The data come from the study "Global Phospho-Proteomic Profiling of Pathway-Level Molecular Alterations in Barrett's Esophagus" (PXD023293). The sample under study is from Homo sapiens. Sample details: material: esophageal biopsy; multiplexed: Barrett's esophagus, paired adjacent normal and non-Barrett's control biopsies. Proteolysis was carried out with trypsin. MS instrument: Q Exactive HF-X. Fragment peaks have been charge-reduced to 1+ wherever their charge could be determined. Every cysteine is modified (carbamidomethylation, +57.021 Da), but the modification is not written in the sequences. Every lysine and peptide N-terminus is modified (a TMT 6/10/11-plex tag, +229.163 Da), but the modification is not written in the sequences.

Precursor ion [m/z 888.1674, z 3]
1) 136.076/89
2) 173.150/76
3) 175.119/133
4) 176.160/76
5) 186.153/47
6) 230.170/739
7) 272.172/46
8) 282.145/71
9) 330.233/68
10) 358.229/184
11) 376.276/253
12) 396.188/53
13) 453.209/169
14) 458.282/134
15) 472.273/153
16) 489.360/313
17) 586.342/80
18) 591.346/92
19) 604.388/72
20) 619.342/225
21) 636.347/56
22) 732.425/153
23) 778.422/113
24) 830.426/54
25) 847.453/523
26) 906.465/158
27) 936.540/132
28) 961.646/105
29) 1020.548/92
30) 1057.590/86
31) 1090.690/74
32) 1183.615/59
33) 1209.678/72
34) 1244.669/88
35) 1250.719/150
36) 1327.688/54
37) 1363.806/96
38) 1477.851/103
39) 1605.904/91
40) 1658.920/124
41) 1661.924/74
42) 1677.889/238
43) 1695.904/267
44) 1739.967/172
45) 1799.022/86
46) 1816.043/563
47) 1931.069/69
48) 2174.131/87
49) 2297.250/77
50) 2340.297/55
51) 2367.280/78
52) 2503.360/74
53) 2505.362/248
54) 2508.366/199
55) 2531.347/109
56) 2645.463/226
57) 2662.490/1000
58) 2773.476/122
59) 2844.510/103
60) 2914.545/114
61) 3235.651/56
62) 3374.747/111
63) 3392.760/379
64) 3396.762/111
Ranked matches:
1) QNFIDPLQNLCEKDLK	firm, 99%
Mods: only the fixed ones
Formula: C110[13C]12H199N26[15N]3O34S
Mass error: +1.3 ppm
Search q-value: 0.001
Protein: Endophilin-A2 (SH3GL1, Q99961)
Species: Homo sapiens
Observed mass: 2661.480 Da
Peak labels: y1 376.276 | y2 489.360 | y3 604.388 | y4 961.646 | y5 1090.690 | y6 1250.719 | y7 1363.806 | y8 1477.851 | y9 1605.904 | y11 1816.043 | y12 1931.069 | b1 358.229 | b2 472.273 | b3 619.342 | b4 732.425 | b5 847.453 | b7 1057.590 | b14 2174.131 | y11-NH3 1799.022 | b5-NH3 830.426 | a1 330.233 | a3 591.346 | p 2662.490 | intact tag 230.170